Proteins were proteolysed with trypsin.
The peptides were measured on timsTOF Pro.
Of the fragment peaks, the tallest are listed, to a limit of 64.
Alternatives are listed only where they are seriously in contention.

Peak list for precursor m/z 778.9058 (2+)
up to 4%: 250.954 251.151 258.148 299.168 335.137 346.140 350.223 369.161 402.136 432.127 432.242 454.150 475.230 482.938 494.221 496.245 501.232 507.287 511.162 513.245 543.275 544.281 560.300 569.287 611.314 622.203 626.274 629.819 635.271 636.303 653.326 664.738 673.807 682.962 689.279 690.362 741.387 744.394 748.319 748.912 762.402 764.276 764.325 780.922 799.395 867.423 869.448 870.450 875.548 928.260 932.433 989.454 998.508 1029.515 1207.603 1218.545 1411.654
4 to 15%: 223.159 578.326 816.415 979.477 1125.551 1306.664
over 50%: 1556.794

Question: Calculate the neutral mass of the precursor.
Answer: 1555.797 Da, obtained as 2 × (m/z − 1.00728).

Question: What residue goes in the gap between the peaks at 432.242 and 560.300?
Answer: The residue matching the gap of 128.058 is glutamine (Q), residue mass 128.059.

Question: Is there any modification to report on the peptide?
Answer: No modification to report.

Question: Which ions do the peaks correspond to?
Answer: 432.242 is y4 | 560.300 is y5 +Q | 816.415 is y7 +QQ | 979.477 is y8 +Y | 1306.664 is y11 +VDL | 251.151 is b2 +HL | 578.326 is b5 +VDL | 741.387 is b6 +Y | 869.448 is b7 +Q | 1125.551 is b9 +QQ | 543.275 is y5-NH3 | 799.395 is y7-NH3 | 1556.794 is prec

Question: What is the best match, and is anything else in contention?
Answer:
#1 HLVDLYQQQGVEK: high, 99%

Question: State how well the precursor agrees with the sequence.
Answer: theoretical_mz=778.9070; error=-1.5 ppm.

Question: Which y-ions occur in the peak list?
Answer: y4, y5, y7, y8 and y11.